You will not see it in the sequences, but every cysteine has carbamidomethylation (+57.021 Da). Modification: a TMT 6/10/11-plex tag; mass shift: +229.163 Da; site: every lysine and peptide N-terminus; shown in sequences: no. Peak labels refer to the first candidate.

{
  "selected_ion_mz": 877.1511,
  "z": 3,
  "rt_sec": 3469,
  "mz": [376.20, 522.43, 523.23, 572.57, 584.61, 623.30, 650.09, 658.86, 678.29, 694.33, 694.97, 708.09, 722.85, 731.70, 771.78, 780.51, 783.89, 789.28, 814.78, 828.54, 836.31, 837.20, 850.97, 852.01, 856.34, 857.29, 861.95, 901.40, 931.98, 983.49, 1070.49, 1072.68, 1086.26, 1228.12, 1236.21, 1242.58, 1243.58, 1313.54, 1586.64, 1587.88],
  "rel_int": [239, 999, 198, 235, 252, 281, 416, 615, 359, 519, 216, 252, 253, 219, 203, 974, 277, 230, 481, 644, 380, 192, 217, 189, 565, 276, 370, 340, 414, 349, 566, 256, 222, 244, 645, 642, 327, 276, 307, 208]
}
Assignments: 678.29 (y6), 836.31 (y8), 983.49 (y9), 1070.49 (y10), 1242.58 (y12), 1313.54 (y13), 1586.64 (y16), 522.43 (b5++), 572.57 (b6++), 623.30 (b7++), 658.86 (b8++), 694.33 (b9++), 722.85 (b10++), 780.51 (b11++), 1086.26 (b17++), 1228.12 (b20++), 931.98 (b14-H2O++), 584.61 (y11-NH3++ or y11-H2O++), 771.78 (b11-H2O++ or b11-NH3++), 837.20 (y8 isotope), 1243.58 (y12 isotope)
Candidates:
1. EKVIDTTAAGDSFSAGYLAVR: firm
Modified residues: only the fixed ones
Chemical formula: C111[13C]8H191N27[15N]2O37
Mass error: +5.7 ppm
Matched intensity: 58%
Backbone bonds with an ion: 12 of 20
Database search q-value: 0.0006
Source protein: 2-dehydro-3-deoxygluconokinase (kdgK, P37647)
Position in protein: 254-274
Observed mass: 2628.431 Da

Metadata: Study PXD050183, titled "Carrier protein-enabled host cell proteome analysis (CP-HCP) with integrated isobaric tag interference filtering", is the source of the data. The sample is from Escherichia coli. Sample details: strain: DH5-alpha; material: cell lysate digest; medium: LB broth. Digestion protease: trypsin. Tandem mass spectra were obtained on Orbitrap Fusion by means of CID fragmentation. Low-resolution MS/MS; allow 0.5 m/z on fragment masses.